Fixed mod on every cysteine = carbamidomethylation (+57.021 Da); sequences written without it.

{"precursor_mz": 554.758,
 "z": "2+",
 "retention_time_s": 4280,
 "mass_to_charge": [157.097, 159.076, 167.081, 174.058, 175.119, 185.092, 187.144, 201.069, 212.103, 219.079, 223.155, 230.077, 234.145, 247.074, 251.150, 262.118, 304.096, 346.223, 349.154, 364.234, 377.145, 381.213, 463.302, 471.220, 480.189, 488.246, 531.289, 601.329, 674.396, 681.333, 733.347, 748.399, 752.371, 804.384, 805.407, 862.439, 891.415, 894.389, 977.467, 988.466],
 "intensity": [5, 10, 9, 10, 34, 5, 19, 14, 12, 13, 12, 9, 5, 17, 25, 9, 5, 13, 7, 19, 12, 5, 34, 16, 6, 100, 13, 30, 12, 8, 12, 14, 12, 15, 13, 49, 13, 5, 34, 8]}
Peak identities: internal PS-CO at 157.097, internal PS-H2O at 167.081, y1 at 175.119, internal PS at 185.092, a2 at 219.079, internal DGG at 230.077, b2 at 247.074, internal GGF at 262.118, b3 at 304.096, internal DGGF at 377.145, y4-NH3 at 471.220, y4 at 488.246, y5 at 601.329, y6 at 748.399, y8 at 862.439, y9 at 977.467
Call: MDGGFIPSER
How sure: 0.99
Organism: Ruegeria pomeroyi
Likely co-fragmented peptide: HLIVPNPSASDQLDR/3 at m/z 554.63, with b2 at 251.150, b3 at 364.234, b4 at 463.302, y4 at 531.289, b6 at 674.396, y6 at 733.347, y7 at 804.384, y8 at 891.415, y9 at 988.466

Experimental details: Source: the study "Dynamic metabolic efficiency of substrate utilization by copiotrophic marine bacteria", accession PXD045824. Organisms in this study: Alteromonas macleodii and Ruegeria pomeroyi DSS-3. The sample: strain: DSS-3; material: cells; medium: acetate. Digestion was done with trypsin. Run on Orbitrap Fusion.